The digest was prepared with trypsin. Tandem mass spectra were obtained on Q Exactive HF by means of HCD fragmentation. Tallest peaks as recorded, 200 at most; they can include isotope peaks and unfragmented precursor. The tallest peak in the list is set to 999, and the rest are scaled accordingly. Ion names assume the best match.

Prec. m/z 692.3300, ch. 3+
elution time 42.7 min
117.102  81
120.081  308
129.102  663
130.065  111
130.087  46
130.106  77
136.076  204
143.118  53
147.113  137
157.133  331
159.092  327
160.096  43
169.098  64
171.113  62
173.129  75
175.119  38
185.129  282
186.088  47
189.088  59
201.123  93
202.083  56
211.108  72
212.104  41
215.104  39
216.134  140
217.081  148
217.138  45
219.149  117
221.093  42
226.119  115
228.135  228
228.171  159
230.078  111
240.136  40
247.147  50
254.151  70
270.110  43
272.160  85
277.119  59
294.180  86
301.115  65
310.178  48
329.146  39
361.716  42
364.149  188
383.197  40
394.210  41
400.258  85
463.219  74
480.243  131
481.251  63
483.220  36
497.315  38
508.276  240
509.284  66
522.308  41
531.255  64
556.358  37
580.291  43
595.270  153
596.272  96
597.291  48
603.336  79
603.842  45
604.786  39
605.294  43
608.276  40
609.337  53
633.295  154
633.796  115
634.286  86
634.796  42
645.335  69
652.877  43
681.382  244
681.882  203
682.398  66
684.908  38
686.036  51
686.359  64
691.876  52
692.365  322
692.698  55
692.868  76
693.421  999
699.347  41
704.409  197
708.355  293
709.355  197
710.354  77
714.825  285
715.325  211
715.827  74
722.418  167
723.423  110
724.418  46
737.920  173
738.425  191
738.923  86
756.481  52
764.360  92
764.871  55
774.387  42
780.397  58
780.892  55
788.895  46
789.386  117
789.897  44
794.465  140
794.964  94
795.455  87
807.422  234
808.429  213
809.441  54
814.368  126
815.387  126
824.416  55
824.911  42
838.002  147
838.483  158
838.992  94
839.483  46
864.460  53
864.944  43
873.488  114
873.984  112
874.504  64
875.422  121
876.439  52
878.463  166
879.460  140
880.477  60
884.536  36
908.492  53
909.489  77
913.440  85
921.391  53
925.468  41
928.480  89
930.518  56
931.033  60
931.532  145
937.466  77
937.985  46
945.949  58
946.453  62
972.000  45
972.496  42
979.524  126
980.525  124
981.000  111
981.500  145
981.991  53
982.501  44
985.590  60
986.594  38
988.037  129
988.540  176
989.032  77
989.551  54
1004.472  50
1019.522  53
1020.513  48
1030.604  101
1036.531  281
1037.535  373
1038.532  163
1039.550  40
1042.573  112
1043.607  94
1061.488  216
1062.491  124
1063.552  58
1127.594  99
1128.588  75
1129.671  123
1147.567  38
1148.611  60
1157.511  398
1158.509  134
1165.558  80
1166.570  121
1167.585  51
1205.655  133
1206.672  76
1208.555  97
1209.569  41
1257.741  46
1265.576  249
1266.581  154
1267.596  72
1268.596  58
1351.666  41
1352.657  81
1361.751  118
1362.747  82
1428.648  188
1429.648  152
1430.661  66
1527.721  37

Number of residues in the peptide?
Residues: 18.

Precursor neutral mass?
It comes to 2073.968 Da, via (m/z − 1.00728) × 3.

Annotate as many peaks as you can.
y1 +K = 147.113; y2 +Y = 310.178; y4 +PT = 508.276; y5 +H = 645.335; y6 +E = 774.387; y7 +T = 875.422; y8 +E = 1004.472; y9 +G = 1061.488; y9++ = 531.255; y10 +F = 1208.555; y10++ = 604.786; y11 +G = 1265.576; y11++ = 633.295; y12 +Y = 1428.648; y12++ = 714.825; y13 +V = 1527.721; y13++ = 764.360; b2 +LA = 185.129; b3 +S = 272.160; y1-H2O = 129.102; y1-NH3 = 130.087; b3-H2O = 254.151; b4-H2O = 383.197; a2 = 157.133; int(SEF) = 364.149; int(SEFV) = 463.219; F immonium = 120.081; Y immonium = 136.076; y1-H2O M+1 = 130.106; y4 M+1 = 509.284; y11++ M+1 = 633.796; y12++ M+1 = 715.325; y12++ M+2 = 715.827; y9 M+1 = 1062.491; y11 M+1 = 1266.581; y12 M+1 = 1429.648; y12 M+2 = 1430.661

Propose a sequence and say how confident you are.
* LASEFVYGFGETEHPTYK: 99%

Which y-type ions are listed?
y1, y2, y4, y5, y6, y7, y8, y9, y10, y11, y12 and y13.

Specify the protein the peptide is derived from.
alpha-glucosidase (si, A0A8D3C296), residues 1097 to 1114; number of other genes with the same peptide: 1.

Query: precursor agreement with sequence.
Since the calculated m/z is 692.3301, the error works out to -0.1 ppm.

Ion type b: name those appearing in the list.
b2 and b3.